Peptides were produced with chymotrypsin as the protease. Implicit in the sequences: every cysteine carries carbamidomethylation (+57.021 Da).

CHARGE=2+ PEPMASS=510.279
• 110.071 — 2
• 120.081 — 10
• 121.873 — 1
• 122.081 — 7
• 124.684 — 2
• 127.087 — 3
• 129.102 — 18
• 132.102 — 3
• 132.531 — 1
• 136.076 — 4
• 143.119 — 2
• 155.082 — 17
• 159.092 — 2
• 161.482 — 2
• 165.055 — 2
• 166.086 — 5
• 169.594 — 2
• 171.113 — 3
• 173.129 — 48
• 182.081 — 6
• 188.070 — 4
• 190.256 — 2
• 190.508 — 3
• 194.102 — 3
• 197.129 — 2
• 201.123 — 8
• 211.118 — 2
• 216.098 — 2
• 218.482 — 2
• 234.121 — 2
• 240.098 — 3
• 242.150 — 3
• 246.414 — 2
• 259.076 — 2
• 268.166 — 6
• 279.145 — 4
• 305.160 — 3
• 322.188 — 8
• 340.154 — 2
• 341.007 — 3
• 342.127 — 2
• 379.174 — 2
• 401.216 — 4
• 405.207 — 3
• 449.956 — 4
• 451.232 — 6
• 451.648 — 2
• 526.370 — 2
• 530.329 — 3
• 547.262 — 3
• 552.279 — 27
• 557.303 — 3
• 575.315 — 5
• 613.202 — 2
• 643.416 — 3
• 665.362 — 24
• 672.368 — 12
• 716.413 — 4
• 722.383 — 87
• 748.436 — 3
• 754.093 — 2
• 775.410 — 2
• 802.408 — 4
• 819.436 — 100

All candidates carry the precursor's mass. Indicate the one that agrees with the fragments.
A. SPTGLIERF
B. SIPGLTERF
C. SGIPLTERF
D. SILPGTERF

SIPGLTERF, candidate B. b and y ions matched in the spectrum: 3 for A, 8 for B, 5 for C and 6 for D.

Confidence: confident, 99%
Matched peaks:
y7 819.436
y6 722.383
a2 173.129
y4 552.279
y5 665.362
int PG 155.082
immonium F 120.081
y2 322.188
b2 201.123
y3 451.232
int IPG 268.166
y1 166.086
y7-NH3 802.408
y7-H2O²⁺ 401.216
y2-NH3 305.160
int GL 171.113
int PG-CO 127.087
int GL-CO 143.119